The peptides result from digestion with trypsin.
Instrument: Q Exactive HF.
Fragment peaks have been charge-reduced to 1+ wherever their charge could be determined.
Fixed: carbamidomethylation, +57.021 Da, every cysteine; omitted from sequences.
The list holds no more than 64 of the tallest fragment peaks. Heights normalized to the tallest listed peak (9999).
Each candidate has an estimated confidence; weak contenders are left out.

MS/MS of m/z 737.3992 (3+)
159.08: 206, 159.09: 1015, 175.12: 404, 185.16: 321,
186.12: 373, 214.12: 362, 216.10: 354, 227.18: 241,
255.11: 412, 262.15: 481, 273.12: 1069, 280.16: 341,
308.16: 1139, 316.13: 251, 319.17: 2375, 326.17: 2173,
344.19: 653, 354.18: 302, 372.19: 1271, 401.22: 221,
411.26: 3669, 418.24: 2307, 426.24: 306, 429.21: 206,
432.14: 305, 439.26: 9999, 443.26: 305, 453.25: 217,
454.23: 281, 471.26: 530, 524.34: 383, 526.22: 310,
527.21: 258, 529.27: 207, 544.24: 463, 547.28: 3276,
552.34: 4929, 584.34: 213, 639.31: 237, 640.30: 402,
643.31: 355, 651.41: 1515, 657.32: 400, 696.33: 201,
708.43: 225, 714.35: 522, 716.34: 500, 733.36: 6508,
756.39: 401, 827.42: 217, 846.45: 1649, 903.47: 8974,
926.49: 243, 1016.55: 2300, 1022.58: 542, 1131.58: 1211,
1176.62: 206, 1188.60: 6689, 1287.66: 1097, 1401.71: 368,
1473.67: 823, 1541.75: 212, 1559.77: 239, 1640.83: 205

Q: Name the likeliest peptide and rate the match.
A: [Gln->pyro-Glu]-QTLLLVGTNVGDIGLWEVGSR, 99%

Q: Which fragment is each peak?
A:
159.08 → int(GT)
159.09 → imm(W)
175.12 → y1
186.12 → int(NV-CO)
214.12 → int(NV)
216.10 → int(TN)
227.18 → int(LL)
255.11 → int(GTN-H2O)
262.15 → y2
273.12 → int(GTN)
308.16 → b3-H2O
316.13 → int(WE)
319.17 → y3
326.17 → b3
372.19 → int(VGTN)
401.22 → y4-NH3
411.26 → a4
418.24 → y4
429.21 → int(LWE)
439.26 → b4
524.34 → a5
529.27 → y5-H2O
547.28 → y5
552.34 → b5
651.41 → b6
708.43 → b7
716.34 → y6-NH3
733.36 → y6
846.45 → y7
903.47 → y8
1016.55 → y9
1022.58 → b10
1131.58 → y10
1176.62 → b12-H2O
1188.60 → y11
1287.66 → y12
1401.71 → y13
1559.77 → y15
1640.83 → y16-H2O

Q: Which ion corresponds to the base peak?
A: m/z 439.26 is identified as b4, representing the first 4 residues (QTLL), charge 1+.